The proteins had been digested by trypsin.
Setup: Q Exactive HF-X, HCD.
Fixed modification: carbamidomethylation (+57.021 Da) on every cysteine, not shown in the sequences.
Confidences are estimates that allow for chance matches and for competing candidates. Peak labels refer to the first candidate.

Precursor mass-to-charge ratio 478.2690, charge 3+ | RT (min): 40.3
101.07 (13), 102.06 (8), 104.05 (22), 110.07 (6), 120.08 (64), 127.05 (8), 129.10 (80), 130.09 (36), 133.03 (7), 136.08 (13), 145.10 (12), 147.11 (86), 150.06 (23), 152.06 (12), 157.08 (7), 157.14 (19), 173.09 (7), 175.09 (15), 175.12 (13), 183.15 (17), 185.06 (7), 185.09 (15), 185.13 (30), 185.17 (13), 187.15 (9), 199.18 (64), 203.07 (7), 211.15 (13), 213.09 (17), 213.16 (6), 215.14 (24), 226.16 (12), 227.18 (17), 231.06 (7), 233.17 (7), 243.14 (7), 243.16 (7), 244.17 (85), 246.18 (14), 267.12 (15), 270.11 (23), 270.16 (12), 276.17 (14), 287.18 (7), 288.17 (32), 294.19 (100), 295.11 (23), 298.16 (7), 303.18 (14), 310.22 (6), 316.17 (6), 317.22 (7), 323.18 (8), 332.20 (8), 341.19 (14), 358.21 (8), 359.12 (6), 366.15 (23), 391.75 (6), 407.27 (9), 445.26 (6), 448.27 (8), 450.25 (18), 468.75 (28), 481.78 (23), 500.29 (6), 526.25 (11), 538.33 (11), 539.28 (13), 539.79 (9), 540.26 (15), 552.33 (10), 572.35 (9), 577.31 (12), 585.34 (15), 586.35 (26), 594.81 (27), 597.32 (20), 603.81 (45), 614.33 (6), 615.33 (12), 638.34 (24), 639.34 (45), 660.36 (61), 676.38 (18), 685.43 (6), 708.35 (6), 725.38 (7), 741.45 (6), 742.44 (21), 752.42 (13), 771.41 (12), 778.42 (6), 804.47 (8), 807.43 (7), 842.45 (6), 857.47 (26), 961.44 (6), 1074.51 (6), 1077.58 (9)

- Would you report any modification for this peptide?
  Yes, the peptide is modified: deamidation on N4.

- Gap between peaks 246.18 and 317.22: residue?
  The residue mass of alanine (A) is 71.04, which matches the gap of 71.04.

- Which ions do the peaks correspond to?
  - y1 +K, 147.11
- y2 +V, 246.18
- y3 +A, 317.22
- y4 +M, 448.27
- y5 +E, 577.31
- y6 +V, 676.38
- y7 +K, 804.47
- y9(2+) +GT, 481.78
- y10 +N[Deamidated], 1077.58
- y11(2+) +E, 603.81
- y12(2+) +L, 660.36
- b2 +IL, 227.18
- y1-18, 129.10
- y1-17, 130.09
- y11-18(2+), 594.81
- a2, 199.18
- immonium E, 102.06
- immonium M, 104.05

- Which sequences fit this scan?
  ILEN[Deamidated]GTKVEMAVK
Match probability: 0.99

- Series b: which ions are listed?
  b2.

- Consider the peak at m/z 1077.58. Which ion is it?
  The ion y10 gives the peak at m/z 1077.58; it corresponds to the last 10 residues (NGTKVEMAVK), charge 1+.